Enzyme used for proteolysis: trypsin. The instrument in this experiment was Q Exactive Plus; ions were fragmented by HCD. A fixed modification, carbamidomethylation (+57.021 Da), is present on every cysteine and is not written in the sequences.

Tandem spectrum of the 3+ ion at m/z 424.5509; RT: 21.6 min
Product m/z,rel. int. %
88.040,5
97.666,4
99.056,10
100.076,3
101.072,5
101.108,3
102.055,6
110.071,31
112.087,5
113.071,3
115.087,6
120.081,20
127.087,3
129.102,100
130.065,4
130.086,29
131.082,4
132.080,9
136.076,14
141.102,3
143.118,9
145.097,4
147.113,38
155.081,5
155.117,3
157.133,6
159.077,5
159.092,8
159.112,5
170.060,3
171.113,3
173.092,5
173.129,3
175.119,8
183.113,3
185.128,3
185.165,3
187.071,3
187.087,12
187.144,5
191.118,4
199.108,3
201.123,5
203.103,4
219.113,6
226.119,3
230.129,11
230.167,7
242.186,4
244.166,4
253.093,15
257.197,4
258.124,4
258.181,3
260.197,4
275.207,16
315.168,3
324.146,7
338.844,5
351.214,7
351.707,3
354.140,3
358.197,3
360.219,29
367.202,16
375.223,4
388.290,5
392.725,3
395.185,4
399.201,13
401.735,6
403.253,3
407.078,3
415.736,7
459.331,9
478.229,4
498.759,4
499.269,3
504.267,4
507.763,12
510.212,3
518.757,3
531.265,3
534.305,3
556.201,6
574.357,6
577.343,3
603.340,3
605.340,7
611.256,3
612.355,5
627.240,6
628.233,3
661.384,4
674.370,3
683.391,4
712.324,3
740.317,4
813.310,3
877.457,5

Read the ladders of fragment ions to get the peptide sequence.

Precursor at m/z 424.5509 and 3+, hence neutral mass 1270.631 Da.

Here is the y series, read from the C-terminus and starting from water plus a proton (19.018):
y1 147.113: +128.095 = K
y2 275.207: +128.094 = K
y3 388.290: +113.083 = L/I
y4 459.331: +71.041 = A
y5 574.357: +115.026 = D
y6 661.384: +87.027 = S
y8 877.457: +216.073 = a gap (could be D + T, or E + S, in either order)
From: last y ion; to: whole peptide (MH+); difference: 394.18 = a stretch that the mass alone does not identify

b ions: N-terminus first, starting mass one proton (1.007):
b2 258.124: +257.117 = a gap (could be A + W, or E + Q, in either order)
b3 395.185: +137.061 = H
b4 510.212: +115.027 = D
b5 611.256: +101.044 = T
b7 813.310: +202.054 = a gap (could be D + S, in either order)

Reading, N- to C-terminus: [257.117 Da]HDTSDALKK (unresolved stretches are given as masses). L is written for L/I.

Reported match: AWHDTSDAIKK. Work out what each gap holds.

Gap 257.117 -> AW (257.116)
Total: 1270.631 Da calculated, 1270.631 Da from the precursor.

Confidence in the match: 0.99
What each peak is: 129.102 = y1-H2O, 147.113 = y1, 110.071 = imm. H, 130.086 = y1-NH3, 275.207 = y2, 507.763 = y9 2+, 230.129 = a2, 459.331 = y4, 159.092 = imm. W, 230.167 = y4 2+, 574.357 = y5, 338.844 = y9 3+, 388.290 = y3, 88.040 = imm. D, 877.457 = y8, 395.185 = b3, 258.124 = b2, 661.384 = y6, 257.197 = y2-H2O, 498.759 = y9-H2O 2+, 101.108 = imm. K, 813.310 = b7, 510.212 = b4, 258.181 = y2-NH3, 354.140 = internal HDT, 611.256 = b5